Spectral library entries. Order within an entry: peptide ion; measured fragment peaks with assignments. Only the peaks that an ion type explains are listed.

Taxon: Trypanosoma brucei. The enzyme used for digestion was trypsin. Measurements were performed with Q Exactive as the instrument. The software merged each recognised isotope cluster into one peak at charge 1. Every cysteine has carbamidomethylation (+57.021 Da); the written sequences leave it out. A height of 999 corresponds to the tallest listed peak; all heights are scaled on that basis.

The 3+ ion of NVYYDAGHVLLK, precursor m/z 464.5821
110.072 [56] = H immonium
129.103 [126] = y(1)-H2O
130.087 [89] = y(1)-NH3
136.076 [999] = Y immonium
147.113 [108] = y(1)
186.124 [353] = a(2)
214.119 [49] = b(2)
666.432 [46] = y(6)
737.469 [106] = y(7)
852.495 [202] = y(8)
1015.558 [112] = y(9)
Probability: 99%

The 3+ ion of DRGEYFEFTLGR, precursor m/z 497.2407
102.056 [136] = E immonium
120.081 [999] = F immonium
136.076 [182] = Y immonium
158.093 [45] = y(1)-NH3
175.119 [157] = y(1)
215.114 [49] = y(2)-NH3
232.141 [128] = y(2)
249.124 [44] = internal-FT
255.109 [31] = b(2)-NH3
328.199 [30] = y(3)-NH3
345.225 [176] = y(3)
446.274 [295] = y(4)
458.200 [196] = b(4)
575.329 [46] = y(5)-H2O
593.264 [62] = a(5)
593.342 [350] = y(5)
621.263 [402] = b(5)
704.374 [92] = y(6)-H2O
722.386 [145] = y(6)
740.335 [130] = a(6)
768.331 [195] = b(6)
869.374 [58] = a(7)
897.373 [242] = b(7)
Probability: 99%

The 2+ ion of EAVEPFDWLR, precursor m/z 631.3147
102.056 [86] = a(1)
120.081 [71] = F immonium
143.118 [29] = internal-AV-CO
159.092 [20] = W immonium
171.114 [22] = internal-AV
173.092 [98] = a(2)
175.119 [95] = y(1)
183.077 [58] = b(2)-H2O
201.087 [205] = b(2)
201.124 [73] = internal-VE-CO
229.119 [77] = internal-VE
282.145 [78] = b(3)-H2O
288.203 [28] = y(2)
300.155 [71] = b(3)
360.155 [34] = internal-PFD
474.284 [150] = y(3)
589.310 [86] = y(4)
736.379 [91] = y(5)
816.407 [20] = y(6)-NH3
833.432 [999] = y(6)
944.465 [69] = y(7)-H2O
962.474 [191] = y(7)
1061.544 [59] = y(8)
Probability: 99%